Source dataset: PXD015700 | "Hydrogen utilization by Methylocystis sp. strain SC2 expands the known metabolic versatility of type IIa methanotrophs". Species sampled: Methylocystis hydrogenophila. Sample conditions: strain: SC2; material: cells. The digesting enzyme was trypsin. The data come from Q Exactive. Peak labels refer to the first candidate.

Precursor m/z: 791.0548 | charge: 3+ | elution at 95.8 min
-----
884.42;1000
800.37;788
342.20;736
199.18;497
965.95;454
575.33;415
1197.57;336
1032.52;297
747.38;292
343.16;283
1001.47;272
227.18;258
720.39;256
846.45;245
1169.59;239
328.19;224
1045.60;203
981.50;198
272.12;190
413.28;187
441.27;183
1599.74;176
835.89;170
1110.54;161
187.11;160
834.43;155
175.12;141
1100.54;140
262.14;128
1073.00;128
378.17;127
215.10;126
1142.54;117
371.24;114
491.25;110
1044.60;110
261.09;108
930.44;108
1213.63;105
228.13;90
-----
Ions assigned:
m/z 175.12: y1
m/z 187.11: int(DV-28)
m/z 199.18: a2
m/z 215.10: int(DV)
m/z 227.18: b2
m/z 272.12: int(VGD)
m/z 328.19: int(IDV)
m/z 342.20: b3
m/z 371.24: y3
m/z 378.17: int(DVY)
m/z 441.27: b4
m/z 491.25: int(IDVY)
m/z 575.33: y5
m/z 747.38: y7
m/z 800.37: y14^2
m/z 835.89: y15^2
m/z 846.45: y8
m/z 884.42: y16^2
m/z 965.95: y17^2
m/z 1032.52: y9
m/z 1073.00: y19^2
m/z 1169.59: y10
m/z 1599.74: y14
Ranked matches:
  IIDVYPAPDSMHWVGDGFPVR (0.99)
Formula: C110H159N27O30S | Cleavages seen: 13 of 20 | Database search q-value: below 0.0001 | From protein: Pirin family protein (F7D13_12970, A0ABX6EJE0) | Position in protein: 4-24 | Neutral mass: 2370.143 Da